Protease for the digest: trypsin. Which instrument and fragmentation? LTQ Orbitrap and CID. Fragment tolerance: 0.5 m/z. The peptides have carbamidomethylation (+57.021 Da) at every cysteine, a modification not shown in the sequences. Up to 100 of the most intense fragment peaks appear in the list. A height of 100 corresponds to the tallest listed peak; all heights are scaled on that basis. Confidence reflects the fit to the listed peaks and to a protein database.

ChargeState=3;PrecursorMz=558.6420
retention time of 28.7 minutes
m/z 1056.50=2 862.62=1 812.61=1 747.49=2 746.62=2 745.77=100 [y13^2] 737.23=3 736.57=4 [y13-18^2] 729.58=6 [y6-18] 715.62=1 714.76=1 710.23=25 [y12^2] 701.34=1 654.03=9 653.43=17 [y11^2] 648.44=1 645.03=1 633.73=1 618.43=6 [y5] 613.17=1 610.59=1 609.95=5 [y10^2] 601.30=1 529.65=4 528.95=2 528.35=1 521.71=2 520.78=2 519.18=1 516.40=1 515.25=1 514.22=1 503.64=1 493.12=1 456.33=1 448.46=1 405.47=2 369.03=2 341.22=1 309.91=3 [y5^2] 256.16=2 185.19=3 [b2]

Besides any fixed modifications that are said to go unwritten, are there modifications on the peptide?
Negative.

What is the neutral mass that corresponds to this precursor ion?
1672.904 Da [(m/z − 1.00728) × 3].

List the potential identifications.
ALALSDKLDEPFLNK
How sure: 99%

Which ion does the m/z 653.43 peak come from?
The ion observed at m/z 653.43 is y11^2. It represents the last 11 residues (SDKLDEPFLNK), charge 2+.